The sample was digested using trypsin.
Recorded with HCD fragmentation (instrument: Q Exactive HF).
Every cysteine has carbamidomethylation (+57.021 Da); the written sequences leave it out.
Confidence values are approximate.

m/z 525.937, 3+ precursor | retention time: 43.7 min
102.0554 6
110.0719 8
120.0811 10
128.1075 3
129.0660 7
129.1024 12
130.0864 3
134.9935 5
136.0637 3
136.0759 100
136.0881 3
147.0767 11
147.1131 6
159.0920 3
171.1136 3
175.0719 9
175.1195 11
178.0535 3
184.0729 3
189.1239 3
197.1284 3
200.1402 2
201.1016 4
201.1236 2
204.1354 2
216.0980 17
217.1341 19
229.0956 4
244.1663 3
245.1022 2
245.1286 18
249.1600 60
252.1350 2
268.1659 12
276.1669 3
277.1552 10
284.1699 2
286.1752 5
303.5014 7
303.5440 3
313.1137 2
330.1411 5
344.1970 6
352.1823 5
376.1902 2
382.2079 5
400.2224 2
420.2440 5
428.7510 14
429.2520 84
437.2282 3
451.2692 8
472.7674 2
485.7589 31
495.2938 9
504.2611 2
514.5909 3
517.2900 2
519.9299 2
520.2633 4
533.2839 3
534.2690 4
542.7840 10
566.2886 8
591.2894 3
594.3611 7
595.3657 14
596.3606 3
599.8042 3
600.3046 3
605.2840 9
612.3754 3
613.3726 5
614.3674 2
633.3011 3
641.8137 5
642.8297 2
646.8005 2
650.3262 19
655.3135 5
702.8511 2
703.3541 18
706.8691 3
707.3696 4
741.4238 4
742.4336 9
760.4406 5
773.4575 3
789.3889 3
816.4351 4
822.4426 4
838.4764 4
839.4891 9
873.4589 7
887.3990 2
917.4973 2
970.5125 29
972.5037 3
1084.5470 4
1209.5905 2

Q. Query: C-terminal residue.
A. That is arginine (R).

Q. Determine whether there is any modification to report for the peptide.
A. Negative.

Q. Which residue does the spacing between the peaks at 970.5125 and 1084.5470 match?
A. The step is 114.0345; asparagine (N) has residue mass 114.0429 and matches it.

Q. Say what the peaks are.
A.
immonium H 110.07
immonium Y 136.08
internal GL 171.11
y1 175.12
internal TN 216.10
internal NN 229.10
a2 249.16
internal PGL 268.17
b2 277.16
internal TNN 330.14
y5^2 352.18
internal NPGL 382.21
y7^2 437.23
y3 451.27
y8^2 485.76
p-H2O^3 519.93
p-NH3^3 520.26
y9-NH3^2 534.27
y9^2 542.78
y4 566.29
y10-NH3^2 591.29
y10^2 599.80
y10^2 isotope 600.30
y11-NH3^2 641.81
y11^2 650.33
b6 703.35
y12^2 706.87
y12^2 isotope 707.37
y6 816.44
b8 873.46
y8 970.51
y9 1084.55

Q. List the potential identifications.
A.
  YLTNNPGLHDYLR	0.99

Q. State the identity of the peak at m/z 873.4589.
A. The ion observed at m/z 873.4589 is b8. It represents the first 8 residues (YLTNNPGL), charge 1+.

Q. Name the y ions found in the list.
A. y1, y3, y4, y5, y6, y7, y8, y9, y10, y11 and y12.

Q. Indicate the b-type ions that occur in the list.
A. b2, b6 and b8.